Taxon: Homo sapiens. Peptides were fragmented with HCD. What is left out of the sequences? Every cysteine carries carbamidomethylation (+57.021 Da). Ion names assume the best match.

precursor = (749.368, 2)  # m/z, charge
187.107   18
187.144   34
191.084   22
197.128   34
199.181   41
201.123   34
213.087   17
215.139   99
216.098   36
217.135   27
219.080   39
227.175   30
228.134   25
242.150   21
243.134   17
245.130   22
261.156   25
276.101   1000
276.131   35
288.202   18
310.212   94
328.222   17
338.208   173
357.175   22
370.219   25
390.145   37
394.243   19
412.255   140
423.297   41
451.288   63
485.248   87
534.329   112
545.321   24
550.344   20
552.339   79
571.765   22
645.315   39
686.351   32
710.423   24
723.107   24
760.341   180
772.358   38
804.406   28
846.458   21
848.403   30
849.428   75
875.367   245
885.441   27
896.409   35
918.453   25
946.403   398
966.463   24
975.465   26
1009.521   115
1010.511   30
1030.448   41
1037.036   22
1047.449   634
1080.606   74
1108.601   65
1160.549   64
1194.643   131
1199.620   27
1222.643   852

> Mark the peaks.
276.10  y2 +PC
390.15  y3 +N
645.32  y5 +RV
760.34  y6 +D
875.37  y7 +D
946.40  y8 +A
1047.45  y9 +T
1160.55  y10 +L
338.21  b3 +(pyro)-QLL
451.29  b4 +L
552.34  b5 +T
1009.52  b9
1108.60  b10 +V
1222.64  b11 +N
571.77  y10-18(2+)
534.33  b5-18
197.13  a2
310.21  a3
423.30  a4
1080.61  a10
1194.64  a11
187.14  int LT-28
199.18  int LL-28
215.14  int LT
227.18  int LL
328.22  int LLT
370.22  int RVN
485.25  int DRVN

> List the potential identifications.
  (pyro)-QLLLTADDRVNPC (high, 99%)